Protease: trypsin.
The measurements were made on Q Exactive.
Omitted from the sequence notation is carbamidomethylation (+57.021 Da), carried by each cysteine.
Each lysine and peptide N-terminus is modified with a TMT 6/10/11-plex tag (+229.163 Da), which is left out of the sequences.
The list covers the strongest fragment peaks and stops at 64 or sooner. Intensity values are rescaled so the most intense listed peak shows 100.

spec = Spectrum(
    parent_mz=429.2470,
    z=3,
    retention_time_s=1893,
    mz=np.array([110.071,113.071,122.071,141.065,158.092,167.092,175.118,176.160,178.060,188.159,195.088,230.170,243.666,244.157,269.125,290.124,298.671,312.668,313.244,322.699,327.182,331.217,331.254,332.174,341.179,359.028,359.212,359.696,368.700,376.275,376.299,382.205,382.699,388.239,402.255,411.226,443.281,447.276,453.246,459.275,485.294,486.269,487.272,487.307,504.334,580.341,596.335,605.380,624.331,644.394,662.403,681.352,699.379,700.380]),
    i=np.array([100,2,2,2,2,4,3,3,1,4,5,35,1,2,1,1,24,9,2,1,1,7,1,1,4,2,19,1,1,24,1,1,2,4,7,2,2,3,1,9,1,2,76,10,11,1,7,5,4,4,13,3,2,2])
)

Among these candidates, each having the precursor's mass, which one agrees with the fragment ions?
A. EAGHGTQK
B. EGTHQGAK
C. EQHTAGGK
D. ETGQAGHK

A, i.e. EAGHGTQK. Matched ions (b and y): 10 for A, 3 for B, 6 for C and 2 for D.

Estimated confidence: confident, 99%
Labelled peaks:
y1 376.275
y2 504.334
y3 605.380
y4 662.403
b1 359.212
b3 487.272
b4 624.331
b4(2+) 312.668
b5 681.352
b5(2+) 341.179
y2-17 487.307
y2-17(2+) 244.157
y4-18 644.394
y4-18(2+) 322.699
b5-18(2+) 332.174
b6-18(2+) 382.699
a1 331.217
a2 402.255
a3 459.275
a4 596.335
internal-GH-28 167.092
internal-GH 195.088
H immonium 110.071
cleaved tag 230.170